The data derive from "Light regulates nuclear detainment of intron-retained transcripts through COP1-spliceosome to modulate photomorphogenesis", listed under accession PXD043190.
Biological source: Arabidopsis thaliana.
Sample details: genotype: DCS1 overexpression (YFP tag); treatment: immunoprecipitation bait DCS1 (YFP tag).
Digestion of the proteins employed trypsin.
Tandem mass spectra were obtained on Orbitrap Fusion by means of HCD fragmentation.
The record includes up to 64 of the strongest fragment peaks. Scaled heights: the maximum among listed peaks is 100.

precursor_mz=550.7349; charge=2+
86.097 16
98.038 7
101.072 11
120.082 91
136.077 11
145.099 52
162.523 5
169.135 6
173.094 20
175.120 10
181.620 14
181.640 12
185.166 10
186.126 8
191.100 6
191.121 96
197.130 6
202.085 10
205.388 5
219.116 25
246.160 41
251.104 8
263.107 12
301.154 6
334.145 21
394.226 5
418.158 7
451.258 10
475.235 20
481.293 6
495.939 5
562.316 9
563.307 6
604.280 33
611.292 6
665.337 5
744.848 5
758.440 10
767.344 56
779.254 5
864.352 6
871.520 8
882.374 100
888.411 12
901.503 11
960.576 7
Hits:
1) AFDYENDAR - confident
Mods: none
Chemical formula: C47H65N13O18
Calculated monoisotopic mass: 1099.4571 Da
Precursor error: -1.6 ppm
Intensity explained: 61%
Source protein: AT3g02420/F16B3_5 (At3g02420, Q9M898)
Protein positions: 18-26
Taxon: Arabidopsis thaliana
Measured neutral mass: 1099.455 Da
Order not shown by the fragments: A1-F2, N6-D7
Assignments: 175.120 (y1+), 246.160 (y2+), 475.235 (y4+), 604.280 (y5+), 767.344 (y6+), 882.374 (y7+), 219.116 (b2+), 334.145 (b3+), 191.121 (a2+), 263.107 (internal FD), 120.082 (immonium F), 136.077 (immonium Y)